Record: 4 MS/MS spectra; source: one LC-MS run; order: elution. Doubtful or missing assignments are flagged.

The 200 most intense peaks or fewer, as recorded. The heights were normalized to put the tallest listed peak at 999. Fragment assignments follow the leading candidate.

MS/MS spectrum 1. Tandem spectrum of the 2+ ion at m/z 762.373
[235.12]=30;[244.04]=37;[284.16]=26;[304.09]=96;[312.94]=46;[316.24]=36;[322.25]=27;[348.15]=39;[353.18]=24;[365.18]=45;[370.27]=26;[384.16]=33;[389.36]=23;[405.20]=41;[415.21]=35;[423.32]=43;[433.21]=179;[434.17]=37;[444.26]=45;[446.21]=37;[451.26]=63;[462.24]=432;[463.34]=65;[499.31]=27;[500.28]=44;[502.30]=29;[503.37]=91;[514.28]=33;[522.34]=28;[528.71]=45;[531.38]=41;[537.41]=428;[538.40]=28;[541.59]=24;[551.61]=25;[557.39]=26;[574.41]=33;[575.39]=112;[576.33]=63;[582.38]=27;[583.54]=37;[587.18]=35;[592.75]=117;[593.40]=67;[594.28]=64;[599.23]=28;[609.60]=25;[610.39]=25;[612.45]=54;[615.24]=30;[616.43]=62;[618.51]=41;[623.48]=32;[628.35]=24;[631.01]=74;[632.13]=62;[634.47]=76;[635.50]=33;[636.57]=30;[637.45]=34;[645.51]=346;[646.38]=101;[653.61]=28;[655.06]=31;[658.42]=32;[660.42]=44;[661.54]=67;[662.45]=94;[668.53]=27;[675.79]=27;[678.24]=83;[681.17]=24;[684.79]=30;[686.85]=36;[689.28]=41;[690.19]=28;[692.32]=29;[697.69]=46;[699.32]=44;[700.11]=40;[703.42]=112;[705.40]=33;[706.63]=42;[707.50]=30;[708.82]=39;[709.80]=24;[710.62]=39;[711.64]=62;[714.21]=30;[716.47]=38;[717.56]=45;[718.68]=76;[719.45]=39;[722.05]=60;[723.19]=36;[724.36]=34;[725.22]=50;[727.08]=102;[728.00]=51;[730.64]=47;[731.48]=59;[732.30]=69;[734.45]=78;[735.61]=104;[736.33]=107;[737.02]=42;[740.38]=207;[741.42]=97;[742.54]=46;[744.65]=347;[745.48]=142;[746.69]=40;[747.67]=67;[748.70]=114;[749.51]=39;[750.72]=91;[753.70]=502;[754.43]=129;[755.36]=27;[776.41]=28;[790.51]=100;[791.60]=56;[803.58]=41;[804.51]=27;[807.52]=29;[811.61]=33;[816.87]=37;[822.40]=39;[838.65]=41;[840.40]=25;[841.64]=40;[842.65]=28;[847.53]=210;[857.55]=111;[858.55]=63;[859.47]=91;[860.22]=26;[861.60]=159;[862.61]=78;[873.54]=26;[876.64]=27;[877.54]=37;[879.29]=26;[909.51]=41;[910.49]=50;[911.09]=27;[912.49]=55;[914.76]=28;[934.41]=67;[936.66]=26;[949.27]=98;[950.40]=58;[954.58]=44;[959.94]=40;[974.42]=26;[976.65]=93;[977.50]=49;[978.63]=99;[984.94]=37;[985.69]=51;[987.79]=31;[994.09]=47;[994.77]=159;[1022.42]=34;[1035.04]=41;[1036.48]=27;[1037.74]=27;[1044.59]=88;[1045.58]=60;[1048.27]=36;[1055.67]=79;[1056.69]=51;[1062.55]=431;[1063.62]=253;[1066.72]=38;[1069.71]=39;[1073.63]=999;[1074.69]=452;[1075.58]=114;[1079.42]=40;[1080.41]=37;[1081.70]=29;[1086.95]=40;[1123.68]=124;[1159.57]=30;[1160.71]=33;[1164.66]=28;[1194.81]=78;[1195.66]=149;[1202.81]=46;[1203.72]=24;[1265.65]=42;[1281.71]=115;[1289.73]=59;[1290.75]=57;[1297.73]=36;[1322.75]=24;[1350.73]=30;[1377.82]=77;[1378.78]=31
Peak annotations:
365.18: y2 +W(+31.99)K
462.24: y3 +P
575.39: y4 +L
703.42: y5 +K
790.51: y6 +S
861.60: y7 +A
976.65: y8 +D
1073.63: y9 +P
537.41: y9^2
1289.73: y11 +SE
645.51: y11^2
235.12: b2 +SF
322.25: b3 +S
451.26: b4 +E
1062.55: b10
1159.57: b11 +P
304.09: b3-H2O
433.21: b4-H2O
1044.59: b10-H2O
753.70: precursor-H2O^2
434.17: b4-H2O 13C
463.34: y3 13C
791.60: y6 13C
862.61: y7 13C
977.50: y8 13C
1063.62: b10 13C
1074.69: y9 13C
1290.75: y11 13C
Shortlist: {"SFSEPDASKLPW(+31.99)K": "90%"}
Intensity explained: 37% | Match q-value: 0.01 | Measured neutral mass: 1522.731 Da | Order not fixed by the main ion series: S1-F2, W12-K13

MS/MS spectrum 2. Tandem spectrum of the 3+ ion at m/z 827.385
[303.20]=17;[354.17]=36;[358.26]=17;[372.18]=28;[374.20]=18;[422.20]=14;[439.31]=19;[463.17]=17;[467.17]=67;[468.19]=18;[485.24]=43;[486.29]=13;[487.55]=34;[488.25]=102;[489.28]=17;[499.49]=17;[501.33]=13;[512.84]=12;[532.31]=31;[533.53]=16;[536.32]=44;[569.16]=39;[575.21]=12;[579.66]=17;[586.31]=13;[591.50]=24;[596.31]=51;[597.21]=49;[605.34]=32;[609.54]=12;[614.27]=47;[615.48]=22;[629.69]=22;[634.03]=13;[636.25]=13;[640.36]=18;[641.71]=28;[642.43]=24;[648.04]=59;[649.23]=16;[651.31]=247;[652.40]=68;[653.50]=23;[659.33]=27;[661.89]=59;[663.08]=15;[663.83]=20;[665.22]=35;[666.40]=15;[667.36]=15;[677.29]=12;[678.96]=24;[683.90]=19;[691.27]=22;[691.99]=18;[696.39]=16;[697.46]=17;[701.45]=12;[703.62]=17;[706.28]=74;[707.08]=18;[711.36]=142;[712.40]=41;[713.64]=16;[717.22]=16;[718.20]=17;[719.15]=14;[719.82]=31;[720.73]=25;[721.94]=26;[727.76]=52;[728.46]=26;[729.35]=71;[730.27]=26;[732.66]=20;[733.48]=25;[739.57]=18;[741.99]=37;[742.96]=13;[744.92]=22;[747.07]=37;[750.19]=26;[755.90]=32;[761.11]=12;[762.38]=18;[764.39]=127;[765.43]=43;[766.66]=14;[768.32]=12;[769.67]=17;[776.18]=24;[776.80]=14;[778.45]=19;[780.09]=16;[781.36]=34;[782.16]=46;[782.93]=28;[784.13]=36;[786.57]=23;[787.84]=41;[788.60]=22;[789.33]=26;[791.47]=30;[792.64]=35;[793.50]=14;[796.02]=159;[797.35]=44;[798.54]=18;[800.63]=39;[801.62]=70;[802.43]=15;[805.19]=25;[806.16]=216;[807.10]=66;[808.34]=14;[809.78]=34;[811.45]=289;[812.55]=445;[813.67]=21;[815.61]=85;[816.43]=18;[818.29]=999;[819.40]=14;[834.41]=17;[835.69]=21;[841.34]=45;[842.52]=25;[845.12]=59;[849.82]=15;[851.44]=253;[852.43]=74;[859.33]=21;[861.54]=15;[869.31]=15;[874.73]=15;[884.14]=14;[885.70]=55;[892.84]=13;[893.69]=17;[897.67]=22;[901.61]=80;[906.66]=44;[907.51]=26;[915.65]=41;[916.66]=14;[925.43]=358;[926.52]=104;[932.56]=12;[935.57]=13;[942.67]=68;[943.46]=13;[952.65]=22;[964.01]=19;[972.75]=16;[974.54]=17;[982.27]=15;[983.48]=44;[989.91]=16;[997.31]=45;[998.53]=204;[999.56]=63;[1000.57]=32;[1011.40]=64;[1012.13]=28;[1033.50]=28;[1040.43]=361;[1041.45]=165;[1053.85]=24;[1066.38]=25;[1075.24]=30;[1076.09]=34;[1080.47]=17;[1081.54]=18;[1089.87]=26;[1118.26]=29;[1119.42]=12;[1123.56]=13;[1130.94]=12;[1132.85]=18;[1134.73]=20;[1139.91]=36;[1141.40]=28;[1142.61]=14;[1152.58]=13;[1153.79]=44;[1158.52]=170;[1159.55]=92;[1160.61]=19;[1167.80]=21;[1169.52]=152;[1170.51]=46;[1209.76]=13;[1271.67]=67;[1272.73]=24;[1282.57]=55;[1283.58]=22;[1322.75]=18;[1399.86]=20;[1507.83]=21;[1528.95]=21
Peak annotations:
488.25: y4
651.31: y5 +Y
764.39: y6 +L
851.44: y7 +S
998.53: y8 +F
1158.52: y9 +C(+57.02)
1271.67: y10 +L
815.61: b13^2
711.36: b6 or y17-H2O^3
489.28: y4 13C
652.40: y5 13C
765.43: y6 13C
852.43: y7 13C
999.56: y8 13C
1159.55: y9 13C
1272.73: y10 13C
Shortlist: {"M(+15.99)SD(-18.01)QHNLKEQLC(+57.02)FSLYNAQR": "45%", "M(+15.99)S(-18.01)DQHNLKEQLC(+57.02)FSLYNAQR": "35%"}
The doubt is over which residue is modified.
Protein's organism: Staphylococcus aureus | Measured neutral mass: 2479.133 Da

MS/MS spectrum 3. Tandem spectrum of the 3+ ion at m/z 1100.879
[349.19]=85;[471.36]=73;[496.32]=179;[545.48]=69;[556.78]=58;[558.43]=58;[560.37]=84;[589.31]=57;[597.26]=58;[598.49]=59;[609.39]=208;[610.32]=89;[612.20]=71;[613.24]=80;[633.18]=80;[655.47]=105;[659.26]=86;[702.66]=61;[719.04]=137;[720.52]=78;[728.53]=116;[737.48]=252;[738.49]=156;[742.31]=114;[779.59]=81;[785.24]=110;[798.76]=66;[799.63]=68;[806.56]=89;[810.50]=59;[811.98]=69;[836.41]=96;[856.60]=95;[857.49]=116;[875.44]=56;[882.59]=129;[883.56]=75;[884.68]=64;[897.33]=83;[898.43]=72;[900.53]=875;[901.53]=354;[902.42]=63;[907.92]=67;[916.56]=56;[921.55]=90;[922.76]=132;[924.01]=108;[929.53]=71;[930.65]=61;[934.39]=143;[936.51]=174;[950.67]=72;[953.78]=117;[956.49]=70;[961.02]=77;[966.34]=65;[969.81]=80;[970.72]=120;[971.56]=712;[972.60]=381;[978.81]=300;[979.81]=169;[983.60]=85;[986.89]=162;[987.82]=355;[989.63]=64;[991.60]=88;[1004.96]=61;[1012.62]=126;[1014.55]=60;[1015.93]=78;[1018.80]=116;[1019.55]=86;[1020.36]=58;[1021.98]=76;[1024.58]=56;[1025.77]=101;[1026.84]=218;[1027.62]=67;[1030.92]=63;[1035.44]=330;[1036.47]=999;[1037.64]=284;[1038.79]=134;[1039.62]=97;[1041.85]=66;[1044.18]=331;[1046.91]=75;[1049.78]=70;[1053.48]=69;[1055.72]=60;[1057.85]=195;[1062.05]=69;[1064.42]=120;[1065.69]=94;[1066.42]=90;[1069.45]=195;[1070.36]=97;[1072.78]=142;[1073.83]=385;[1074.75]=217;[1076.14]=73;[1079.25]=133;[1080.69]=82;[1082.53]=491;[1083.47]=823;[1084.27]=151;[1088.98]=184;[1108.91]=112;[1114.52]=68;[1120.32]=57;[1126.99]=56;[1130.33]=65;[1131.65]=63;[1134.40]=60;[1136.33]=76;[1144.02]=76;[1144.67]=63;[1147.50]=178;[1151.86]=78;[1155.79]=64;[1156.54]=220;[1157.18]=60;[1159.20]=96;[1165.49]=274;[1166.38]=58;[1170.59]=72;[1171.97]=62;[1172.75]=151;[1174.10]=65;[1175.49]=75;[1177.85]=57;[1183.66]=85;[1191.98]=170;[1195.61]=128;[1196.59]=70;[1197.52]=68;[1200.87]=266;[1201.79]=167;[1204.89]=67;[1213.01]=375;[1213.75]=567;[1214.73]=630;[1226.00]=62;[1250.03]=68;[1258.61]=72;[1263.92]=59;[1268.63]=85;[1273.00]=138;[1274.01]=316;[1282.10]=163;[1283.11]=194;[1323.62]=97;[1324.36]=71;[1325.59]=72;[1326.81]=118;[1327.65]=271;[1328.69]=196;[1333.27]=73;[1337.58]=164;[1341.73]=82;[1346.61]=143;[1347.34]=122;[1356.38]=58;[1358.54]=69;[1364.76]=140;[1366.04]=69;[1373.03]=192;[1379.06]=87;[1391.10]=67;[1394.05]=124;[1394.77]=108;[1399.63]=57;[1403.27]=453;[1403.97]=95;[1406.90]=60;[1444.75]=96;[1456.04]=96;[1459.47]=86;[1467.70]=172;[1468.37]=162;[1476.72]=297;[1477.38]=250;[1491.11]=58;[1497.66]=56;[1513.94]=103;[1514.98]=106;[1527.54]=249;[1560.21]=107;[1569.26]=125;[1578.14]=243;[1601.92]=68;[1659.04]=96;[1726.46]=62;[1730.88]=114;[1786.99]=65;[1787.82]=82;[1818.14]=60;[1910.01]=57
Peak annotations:
349.19: y3 +TTK
496.32: y4 +M(+15.99)
609.39: y5 +L
737.48: y6 +Q
900.53: y7 +Y
971.56: y8 +A
1326.81: y11 +ILE
1786.99: y15
471.36: b5
1730.88: b17
1403.27: b26^2
1476.72: b27^2 +M(+15.99)
1527.54: b28^2 +T
1578.14: b29^2 +T
728.53: b7 or y12^2
1213.75: b12 or y10
610.32: y5 13C
738.49: y6 13C
901.53: y7 13C
972.60: y8 13C
1787.82: y15 13C
Shortlist: {"ATNALKESN(+0.98)GLIDSVTDDEILEAYQLM(+15.99)TTK": "65%", "ATNALKESNGLIDSVTDDEILEAYQLM(+15.99)TTK with an M+1 precursor": "20%", "ATN(+0.98)ALKESNGLIDSVTDDEILEAYQLM(+15.99)TTK": "10%"}
Protein's organism: Staphylococcus aureus | Measured neutral mass: 3299.615 Da

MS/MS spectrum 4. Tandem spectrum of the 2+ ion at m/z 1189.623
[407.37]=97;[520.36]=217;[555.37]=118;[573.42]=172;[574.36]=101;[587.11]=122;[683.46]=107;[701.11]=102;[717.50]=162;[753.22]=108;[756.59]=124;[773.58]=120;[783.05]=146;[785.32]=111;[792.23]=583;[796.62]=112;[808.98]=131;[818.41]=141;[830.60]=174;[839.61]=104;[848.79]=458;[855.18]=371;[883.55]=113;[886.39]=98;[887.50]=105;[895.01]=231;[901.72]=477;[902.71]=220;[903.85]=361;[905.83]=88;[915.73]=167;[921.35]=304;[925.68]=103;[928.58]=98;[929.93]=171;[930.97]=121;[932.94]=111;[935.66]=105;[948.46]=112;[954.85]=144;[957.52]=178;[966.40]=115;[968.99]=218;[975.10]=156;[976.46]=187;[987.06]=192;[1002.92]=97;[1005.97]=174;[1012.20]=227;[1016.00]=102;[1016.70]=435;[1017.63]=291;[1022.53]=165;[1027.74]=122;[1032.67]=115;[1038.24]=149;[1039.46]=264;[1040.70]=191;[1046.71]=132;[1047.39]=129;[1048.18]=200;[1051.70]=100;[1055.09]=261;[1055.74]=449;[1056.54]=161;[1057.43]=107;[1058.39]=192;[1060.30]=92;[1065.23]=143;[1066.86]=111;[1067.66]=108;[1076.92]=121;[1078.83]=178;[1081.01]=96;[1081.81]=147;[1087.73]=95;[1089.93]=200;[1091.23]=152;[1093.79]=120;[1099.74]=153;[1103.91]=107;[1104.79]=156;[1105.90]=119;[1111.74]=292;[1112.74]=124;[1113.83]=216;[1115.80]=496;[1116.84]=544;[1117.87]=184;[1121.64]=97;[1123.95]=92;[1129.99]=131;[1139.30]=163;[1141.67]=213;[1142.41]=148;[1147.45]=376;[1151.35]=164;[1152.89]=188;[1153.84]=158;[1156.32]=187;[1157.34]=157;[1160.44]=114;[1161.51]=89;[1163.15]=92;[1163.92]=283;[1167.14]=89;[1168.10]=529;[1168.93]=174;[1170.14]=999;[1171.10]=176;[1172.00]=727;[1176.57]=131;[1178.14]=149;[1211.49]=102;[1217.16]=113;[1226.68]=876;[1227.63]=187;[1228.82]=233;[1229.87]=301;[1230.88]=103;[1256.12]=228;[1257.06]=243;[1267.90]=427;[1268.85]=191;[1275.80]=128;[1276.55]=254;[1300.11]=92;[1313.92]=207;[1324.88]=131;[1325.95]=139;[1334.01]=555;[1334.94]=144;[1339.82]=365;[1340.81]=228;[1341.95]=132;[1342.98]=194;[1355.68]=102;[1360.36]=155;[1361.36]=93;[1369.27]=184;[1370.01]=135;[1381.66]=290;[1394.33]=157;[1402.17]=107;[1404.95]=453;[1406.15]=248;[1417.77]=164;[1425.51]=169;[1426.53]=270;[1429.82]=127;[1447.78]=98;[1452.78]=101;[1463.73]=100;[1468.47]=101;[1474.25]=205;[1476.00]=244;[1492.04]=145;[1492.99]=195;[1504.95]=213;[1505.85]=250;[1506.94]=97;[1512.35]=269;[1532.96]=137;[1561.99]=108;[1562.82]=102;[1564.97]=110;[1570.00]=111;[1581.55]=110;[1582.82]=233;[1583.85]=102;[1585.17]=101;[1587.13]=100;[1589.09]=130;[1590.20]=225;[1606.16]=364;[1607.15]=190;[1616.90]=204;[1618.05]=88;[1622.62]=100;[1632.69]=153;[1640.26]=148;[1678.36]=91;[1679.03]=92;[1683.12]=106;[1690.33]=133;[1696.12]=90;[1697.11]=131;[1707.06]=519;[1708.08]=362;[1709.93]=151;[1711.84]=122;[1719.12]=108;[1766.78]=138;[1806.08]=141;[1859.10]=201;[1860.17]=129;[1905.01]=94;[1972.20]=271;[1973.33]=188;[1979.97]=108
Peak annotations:
407.37: y3 +FLK
796.62: y6 +LYL
925.68: y7 +E
1152.89: y9 +IN
1267.90: y10 +D
1404.95: y11 +H
1492.04: y12 +S
1606.16: y13 +N
1707.06: y14 +T
1806.08: y15 +V
903.85: y15^2
573.42: b5
773.58: b7 +VT
1111.74: b10 +NSH
1226.68: b11 +D
1339.82: b12 +I
1582.82: b14 +NE
792.23: b14^2
848.79: b15^2 +L
1859.10: b16 +Y
1972.20: b17 +L
1116.84: b19^2 +FL
555.37: b5-H2O
1112.74: b10 13C
1153.84: y9 13C
1227.63: b11 13C
1268.85: y10 13C
1340.81: b12 13C
1583.85: b14 13C
1607.15: y13 13C
1708.08: y14 13C
1860.17: b16 13C
1973.33: b17 13C
Shortlist: {"(+57.02)-VLSTDVTNSHDINELYLFLK": "35%"}
Measured neutral mass: 2377.231 Da

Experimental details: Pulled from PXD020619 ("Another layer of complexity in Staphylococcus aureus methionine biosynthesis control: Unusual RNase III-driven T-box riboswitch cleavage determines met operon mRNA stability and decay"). Species: Staphylococcus aureus subsp. aureus str. Newman. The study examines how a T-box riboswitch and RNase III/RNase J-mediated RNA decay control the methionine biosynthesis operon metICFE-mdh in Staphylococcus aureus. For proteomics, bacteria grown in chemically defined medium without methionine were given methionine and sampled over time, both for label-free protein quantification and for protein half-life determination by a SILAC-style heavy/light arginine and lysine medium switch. Conditions of this sample: strain: Newman; material: cells; medium: chemically defined medium without methionine; treatment: methionine addition after methionine deprivation; dose: 10 mM methionine; time: 60 min after methionine addition; method: Orbitrap Elite, label-free. Digestion of the proteins employed trypsin. Peptides were fragmented with CID. Fragment masses are of low resolution, good to about 0.5 m/z.